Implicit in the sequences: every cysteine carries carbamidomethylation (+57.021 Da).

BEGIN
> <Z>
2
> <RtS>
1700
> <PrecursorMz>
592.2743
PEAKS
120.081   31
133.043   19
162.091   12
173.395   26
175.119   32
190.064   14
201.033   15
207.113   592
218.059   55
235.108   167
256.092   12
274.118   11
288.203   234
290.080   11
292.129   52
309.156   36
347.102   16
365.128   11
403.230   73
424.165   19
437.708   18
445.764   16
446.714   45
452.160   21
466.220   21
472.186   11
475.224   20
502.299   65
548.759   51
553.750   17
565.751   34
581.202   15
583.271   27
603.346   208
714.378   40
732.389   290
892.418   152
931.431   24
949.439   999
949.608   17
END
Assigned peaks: 175.119: y1 +R, 288.203: y2 +L, 403.230: y3 +D, 502.299: y4 +V, 603.346: y5 +T, 732.389: y6 +E, 892.418: y7 +C, 446.714: y7^2, 949.439: y8 +G, 475.224: y8^2, 548.759: y9^2 +F, 235.108: b2 +SF, 292.129: b3 +G, 452.160: b4 +C, 581.202: b5 +E, 714.378: y6-H2O, 437.708: y7-H2O^2, 931.431: y8-H2O, 466.220: y8-H2O^2, 274.118: b3-H2O, 207.113: a2, 424.165: a4, 583.271: p-H2O^2, 190.064: internal-GC-CO, 218.059: internal-GC, 290.080: internal-CE, 347.102: internal-GCE, 365.128: internal-FGC, 120.081: Imm-F, 133.043: Imm-C(cam)
Possible peptides:
#1 SFGCETVDLR, confident
PTMs: only the fixed ones
Monoisotopic mass: 1182.5339 Da
Error: +0.1 ppm
Bonds covered: 9 of 9
Protein match: Glutathione-independent formaldehyde dehydrogenase (fdhA, A0A0D8FW21)
Position in protein: 238-247
Protein's organism: Ferrimicrobium acidiphilum

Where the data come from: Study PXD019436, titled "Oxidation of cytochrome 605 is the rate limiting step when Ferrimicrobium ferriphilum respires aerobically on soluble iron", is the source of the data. The biological material was derived from Ferrimicrobium acidiphilum DSM 19497. Recorded for this sample: run type: fraction series; strain: DSM 19497; material: cells; fraction: basic reverse phase fraction 05. The peptides result from digestion with trypsin. Precursors were fragmented using HCD; instrument: Orbitrap Fusion.